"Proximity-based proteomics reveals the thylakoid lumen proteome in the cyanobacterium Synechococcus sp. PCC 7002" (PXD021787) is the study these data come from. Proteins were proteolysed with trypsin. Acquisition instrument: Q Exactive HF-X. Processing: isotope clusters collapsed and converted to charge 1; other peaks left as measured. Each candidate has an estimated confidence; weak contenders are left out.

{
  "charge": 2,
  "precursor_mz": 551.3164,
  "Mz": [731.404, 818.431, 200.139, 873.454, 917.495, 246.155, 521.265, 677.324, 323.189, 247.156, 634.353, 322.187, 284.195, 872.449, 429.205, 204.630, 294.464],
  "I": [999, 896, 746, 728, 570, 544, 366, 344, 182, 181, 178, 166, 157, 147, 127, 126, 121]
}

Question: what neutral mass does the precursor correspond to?
1100.618 Da, from (m/z − 1.00728) × 2.

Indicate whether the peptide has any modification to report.
No reportable modification.

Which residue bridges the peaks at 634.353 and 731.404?
gap=97.051; residue=proline (P); residue mass=97.053

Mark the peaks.
y5 = 521.265, y6 +I = 634.353, y7 +P = 731.404, y8 +S = 818.431, y9 +V = 917.495, b3 +AIV = 284.195

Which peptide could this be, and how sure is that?
AIVSPISGTTR
Chance of being right: 0.99
Runners-up: none found

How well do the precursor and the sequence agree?
With a calculated m/z of 551.3168, the error comes to -0.7 ppm.